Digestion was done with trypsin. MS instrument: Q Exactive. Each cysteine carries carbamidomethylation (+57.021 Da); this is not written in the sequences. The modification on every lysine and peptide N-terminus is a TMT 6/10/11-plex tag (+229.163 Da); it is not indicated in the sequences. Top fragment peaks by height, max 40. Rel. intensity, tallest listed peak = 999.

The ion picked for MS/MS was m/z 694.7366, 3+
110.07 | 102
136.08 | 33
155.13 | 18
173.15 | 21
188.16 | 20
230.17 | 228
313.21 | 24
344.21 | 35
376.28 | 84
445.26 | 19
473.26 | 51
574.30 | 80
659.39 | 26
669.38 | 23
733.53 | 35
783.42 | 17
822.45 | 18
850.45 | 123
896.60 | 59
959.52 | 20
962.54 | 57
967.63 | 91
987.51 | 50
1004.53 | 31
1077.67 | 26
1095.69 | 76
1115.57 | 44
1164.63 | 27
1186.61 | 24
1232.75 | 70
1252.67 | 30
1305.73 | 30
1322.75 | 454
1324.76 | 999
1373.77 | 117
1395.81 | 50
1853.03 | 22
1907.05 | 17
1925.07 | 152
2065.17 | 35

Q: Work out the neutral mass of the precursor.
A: Result 2081.188 Da; calc: (m/z − 1.00728) × 3.

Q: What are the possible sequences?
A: NETIYHQAYKK (very high, 99%)

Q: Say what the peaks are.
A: Imm-H 110.07, Imm-Y 136.08, cleaved tag 230.17, b1 344.21, y1 376.28, a2 445.26, b2 473.26, b3 574.30, b4-H2O 669.38, y2 733.53, a5 822.45, b5 850.45, y3 896.60, a6 959.52, y4 967.63, b6 987.51, y5 1095.69, b7 1115.57, b8 1186.61, y6 1232.75, y7 1395.81

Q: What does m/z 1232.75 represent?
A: m/z 1232.75 is labelled y6, which refers to the last 6 residues (HQAYKK), charge 1+.

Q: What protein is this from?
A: DNA gyrase subunit B (gyrB, P0A0K8), residues 145 to 155; the same sequence is also encoded elsewhere (other genes: 2).

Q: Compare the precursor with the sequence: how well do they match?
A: Theoretical m/z 694.7365; mass error +0.1 ppm.

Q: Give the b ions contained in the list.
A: b1, b2, b3, b5, b6, b7 and b8.